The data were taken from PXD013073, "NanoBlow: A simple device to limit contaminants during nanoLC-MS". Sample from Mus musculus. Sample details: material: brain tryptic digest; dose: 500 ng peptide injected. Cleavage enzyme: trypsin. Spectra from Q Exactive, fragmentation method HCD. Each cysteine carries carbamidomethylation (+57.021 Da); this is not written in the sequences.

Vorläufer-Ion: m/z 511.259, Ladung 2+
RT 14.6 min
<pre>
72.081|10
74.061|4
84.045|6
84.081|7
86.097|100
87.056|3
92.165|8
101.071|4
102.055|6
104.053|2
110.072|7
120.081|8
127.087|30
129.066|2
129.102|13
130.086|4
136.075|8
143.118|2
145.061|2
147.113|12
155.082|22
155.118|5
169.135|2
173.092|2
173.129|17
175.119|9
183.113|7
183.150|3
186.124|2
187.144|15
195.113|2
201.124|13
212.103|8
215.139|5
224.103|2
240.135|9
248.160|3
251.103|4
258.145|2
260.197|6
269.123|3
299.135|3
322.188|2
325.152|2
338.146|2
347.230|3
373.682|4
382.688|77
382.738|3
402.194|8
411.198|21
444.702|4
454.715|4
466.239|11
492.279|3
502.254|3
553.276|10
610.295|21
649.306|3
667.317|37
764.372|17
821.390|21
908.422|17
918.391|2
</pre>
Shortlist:
  LSGPGGSGSFR, 0.99
Mods: none
Intensity explained: 74%
Bonds covered: 9 of 10
From protein: Alpha-internexin (Ina, P46660)
Position in protein: 29-39
Organism: Mus musculus
What each peak is:
<pre>
72.081|10 = none
74.061|4 = none
84.045|6 = none
84.081|7 = none
86.097|100 = imm. L/I
87.056|3 = none
92.165|8 = none
101.071|4 = none
102.055|6 = none
104.053|2 = none
110.072|7 = none
120.081|8 = imm. F
127.087|30 = int GP-CO
129.066|2 = none
129.102|13 = none
130.086|4 = none
136.075|8 = none
143.118|2 = none
145.061|2 = int SG
147.113|12 = none
155.082|22 = int GP
155.118|5 = none
169.135|2 = none
173.092|2 = none
173.129|17 = a2
175.119|9 = y1
183.113|7 = b2-H2O
183.150|3 = none
186.124|2 = none
187.144|15 = none
195.113|2 = none
201.124|13 = b2
212.103|8 = int GPG
215.139|5 = none
224.103|2 = none
240.135|9 = b3-H2O
248.160|3 = none
251.103|4 = none
258.145|2 = b3
260.197|6 = none
269.123|3 = int GPGG
299.135|3 = int SGPG
322.188|2 = y2
325.152|2 = none
338.146|2 = none
347.230|3 = none
373.682|4 = y8-H2O++
382.688|77 = y8++
382.738|3 = none
402.194|8 = y9-H2O++
411.198|21 = y9++
444.702|4 = none
454.715|4 = y10++
466.239|11 = y4
492.279|3 = none
502.254|3 = p-H2O++
553.276|10 = y5
610.295|21 = y6
649.306|3 = y7-H2O
667.317|37 = y7
764.372|17 = y8
821.390|21 = y9
908.422|17 = y10
918.391|2 = none
</pre>